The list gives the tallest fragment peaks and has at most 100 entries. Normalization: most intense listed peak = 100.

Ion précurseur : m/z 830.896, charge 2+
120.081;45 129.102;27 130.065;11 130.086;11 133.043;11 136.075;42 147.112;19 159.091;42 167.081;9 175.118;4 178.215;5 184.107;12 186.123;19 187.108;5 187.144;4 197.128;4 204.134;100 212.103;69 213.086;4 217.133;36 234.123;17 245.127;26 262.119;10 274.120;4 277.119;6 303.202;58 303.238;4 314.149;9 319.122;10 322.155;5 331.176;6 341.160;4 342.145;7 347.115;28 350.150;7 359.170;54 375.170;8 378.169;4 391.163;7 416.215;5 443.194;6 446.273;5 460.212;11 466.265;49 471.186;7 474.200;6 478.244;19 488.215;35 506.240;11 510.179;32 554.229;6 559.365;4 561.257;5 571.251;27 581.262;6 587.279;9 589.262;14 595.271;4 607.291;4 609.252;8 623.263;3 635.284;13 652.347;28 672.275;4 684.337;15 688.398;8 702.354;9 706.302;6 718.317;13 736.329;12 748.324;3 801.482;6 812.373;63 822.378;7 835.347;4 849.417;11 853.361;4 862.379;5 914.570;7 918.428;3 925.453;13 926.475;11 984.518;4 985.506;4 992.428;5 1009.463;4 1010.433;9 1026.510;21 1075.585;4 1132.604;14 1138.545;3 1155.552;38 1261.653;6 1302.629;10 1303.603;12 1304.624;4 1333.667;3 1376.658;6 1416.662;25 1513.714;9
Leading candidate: FPNFETIC[Carbamidomethyl]WYVGK
Estimated probability: 0.99
Mods: carbamidomethylation on C8
Intensity explained: 78%
Cleavages seen: 12 of 12
Assignments: 147.112 is y1 | 204.134 is y2 | 303.202 is y3 | 466.265 is y4 | 652.347 is y5 | 812.373 is y6 | 925.453 is y7 | 1026.510 is y8 | 1155.552 is y9 | 1302.629 is y10 | 1416.662 is y11 | 1513.714 is y12 | 245.127 is b2 | 359.170 is b3 | 506.240 is b4 | 635.284 is b5 | 736.329 is b6 | 849.417 is b7 | 129.102 is y1-H2O | 130.086 is y1-NH3 | 186.123 is y2-H2O | 187.108 is y2-NH3 | 341.160 is b3-H2O | 342.145 is b3-NH3 | 718.317 is b6-H2O | 992.428 is b8-NH3 | 217.133 is a2 | 331.176 is a3 | 478.244 is a4 | 607.291 is a5 | 822.378 is prec-NH3 2+ | 184.107 is internal-PN-CO | 212.103 is internal-PN | 234.123 is internal-NF-CO | 262.119 is internal-NF | 274.120 is internal-IC[Carbamidomethyl] | 277.119 is internal-FE | 319.122 is internal-C[Carbamidomethyl]W-CO | 322.155 is internal-WY-CO | 347.115 is internal-C[Carbamidomethyl]W | 350.150 is internal-WY | 375.170 is internal-TIC[Carbamidomethyl] | 378.169 is internal-FET | 391.163 is internal-NFE | 488.215 is internal-PNFE | 510.179 is internal-C[Carbamidomethyl]WY | 589.262 is internal-PNFET | 609.252 is internal-C[Carbamidomethyl]WYV | 623.263 is internal-IC[Carbamidomethyl]WY | 120.081 is immonium F | 133.043 is immonium C(cam) | 136.075 is immonium Y | 159.091 is immonium W

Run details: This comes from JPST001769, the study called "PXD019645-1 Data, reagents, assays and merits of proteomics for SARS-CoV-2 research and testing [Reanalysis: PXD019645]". Digested with trypsin. Spectrometer: Orbitrap Fusion Lumos.